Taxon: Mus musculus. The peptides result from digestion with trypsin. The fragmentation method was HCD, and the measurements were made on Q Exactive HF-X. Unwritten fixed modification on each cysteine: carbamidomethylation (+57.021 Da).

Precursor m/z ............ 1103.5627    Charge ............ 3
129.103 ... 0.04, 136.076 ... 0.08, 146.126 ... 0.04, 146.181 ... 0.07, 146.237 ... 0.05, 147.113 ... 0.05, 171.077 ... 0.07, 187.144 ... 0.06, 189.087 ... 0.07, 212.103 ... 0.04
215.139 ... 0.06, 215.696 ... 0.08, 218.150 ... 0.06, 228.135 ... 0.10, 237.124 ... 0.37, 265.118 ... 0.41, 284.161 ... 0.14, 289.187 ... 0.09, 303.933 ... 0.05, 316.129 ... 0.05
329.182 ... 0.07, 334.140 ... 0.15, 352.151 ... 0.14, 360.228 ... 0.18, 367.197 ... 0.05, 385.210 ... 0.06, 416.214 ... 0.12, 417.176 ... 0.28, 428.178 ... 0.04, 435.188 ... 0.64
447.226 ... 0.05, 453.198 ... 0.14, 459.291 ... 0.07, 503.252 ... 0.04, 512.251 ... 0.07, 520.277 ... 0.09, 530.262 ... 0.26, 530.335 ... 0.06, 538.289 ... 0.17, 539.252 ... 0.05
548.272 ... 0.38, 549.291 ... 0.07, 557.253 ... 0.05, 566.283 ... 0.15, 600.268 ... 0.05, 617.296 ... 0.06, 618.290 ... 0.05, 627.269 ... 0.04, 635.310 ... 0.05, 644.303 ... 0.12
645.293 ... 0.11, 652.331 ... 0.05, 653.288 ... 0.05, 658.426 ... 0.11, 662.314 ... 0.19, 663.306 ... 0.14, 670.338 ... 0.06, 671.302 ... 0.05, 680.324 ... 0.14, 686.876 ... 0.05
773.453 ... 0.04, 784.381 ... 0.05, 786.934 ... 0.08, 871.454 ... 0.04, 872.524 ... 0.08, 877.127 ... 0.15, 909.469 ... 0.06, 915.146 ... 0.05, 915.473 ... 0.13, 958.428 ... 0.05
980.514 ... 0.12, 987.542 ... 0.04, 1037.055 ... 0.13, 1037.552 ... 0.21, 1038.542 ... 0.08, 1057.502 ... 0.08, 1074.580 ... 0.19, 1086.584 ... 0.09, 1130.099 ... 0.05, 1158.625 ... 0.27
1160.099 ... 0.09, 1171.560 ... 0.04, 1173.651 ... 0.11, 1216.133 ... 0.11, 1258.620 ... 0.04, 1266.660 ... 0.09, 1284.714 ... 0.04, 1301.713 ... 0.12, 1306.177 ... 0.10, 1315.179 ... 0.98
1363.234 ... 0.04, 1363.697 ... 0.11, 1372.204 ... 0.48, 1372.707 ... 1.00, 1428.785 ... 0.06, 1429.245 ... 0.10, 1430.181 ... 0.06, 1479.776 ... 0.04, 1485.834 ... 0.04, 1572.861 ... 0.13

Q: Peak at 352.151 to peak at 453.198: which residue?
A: The difference is 101.047, which corresponds to threonine (T), residue mass 101.048.

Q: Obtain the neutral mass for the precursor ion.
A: Take the m/z, subtract 1.00728, multiply what remains by 3, and you get 3307.666 Da.

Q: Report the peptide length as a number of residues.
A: 32 residues.

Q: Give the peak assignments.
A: y1 147.11 | y2 218.15 | y3 289.19 | y4 360.23 | y5 459.29 | y6 530.34 | y7 658.43 | y8 773.45 | y9 872.52 | y10 987.54 | y11 1074.58 | y12 1173.65 | y13 1301.71 | y14^2+ 686.88 | y15 1485.83 | y16 1572.86 | y16^2+ 786.93 | y19^2+ 980.51 | y20^2+ 1037.06 | y21^2+ 1086.58 | y22^2+ 1130.10 | y23^2+ 1158.63 | y24^2+ 1216.13 | y25^2+ 1266.66 | y26^2+ 1315.18 | y27^2+ 1372.20 | b2 265.12 | b3 352.15 | b4 453.20 | b5 566.28 | b6 680.32 | y1-18 129.10 | y26-18^2+ 1306.18 | y27-17^2+ 1363.70 | b3-18 334.14 | b4-18 435.19 | b5-18 548.27 | b6-18 662.31 | a2 237.12 | a5 538.29 | a6 652.33 | internal ST-18 171.08 | internal TI-28 187.14 | internal ST 189.09 | internal NP 212.10 | internal TI 215.14 | internal IN 228.14 | internal TIN 329.18 | internal STIN 416.21 | internal NPTD 428.18 | Y immonium 136.08 | y20^2+ isotope 1037.55 | y27^2+ isotope 1372.71

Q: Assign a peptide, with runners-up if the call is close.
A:
1) TYSTINPTDGSVICQVSLAQVSDVDKAVAAAK | near certain, 99%

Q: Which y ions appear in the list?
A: y1, y2, y3, y4, y5, y6, y7, y8, y9, y10, y11, y12, y13, y14, y15, y16, y19, y20, y21, y22, y23, y24, y25, y26 and y27.

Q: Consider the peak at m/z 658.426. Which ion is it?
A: m/z 658.426 is labelled y7, which refers to the last 7 residues (KAVAAAK), charge 1+.

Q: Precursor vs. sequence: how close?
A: The calculated m/z comes out at 1103.5608, for an error of +1.7 ppm.